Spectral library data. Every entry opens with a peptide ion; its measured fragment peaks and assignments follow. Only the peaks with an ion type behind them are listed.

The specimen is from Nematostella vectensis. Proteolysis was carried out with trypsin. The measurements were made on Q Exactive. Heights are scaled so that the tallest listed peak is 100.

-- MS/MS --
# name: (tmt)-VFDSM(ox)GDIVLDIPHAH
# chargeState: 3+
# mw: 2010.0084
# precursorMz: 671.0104
(110.071, 24%) Imm-H
(120.080, 16%) Imm-F
(185.164, 19%) IV-28 internal
(207.123, 16%) PH-28 internal
(209.103, 15%) y2-18
(213.159, 12%) IV internal
(227.113, 48%) y2
(230.169, 25%) tag ion
(235.118, 87%) PH internal
(306.155, 27%) PHA internal
(328.186, 11%) DIV internal
(329.238, 18%) b1
(364.171, 19%) y3
(461.224, 100%) y4
(476.306, 13%) b2
(574.307, 19%) y5
(591.332, 56%) b3
(660.352, 31%) b4-18
(678.363, 40%) b4
(689.333, 17%) y6
(802.415, 18%) y7
(807.388, 25%) b5-18
(901.488, 11%) y8
(933.449, 82%) b7-64
(997.447, 73%) b7
Certainty: 0.99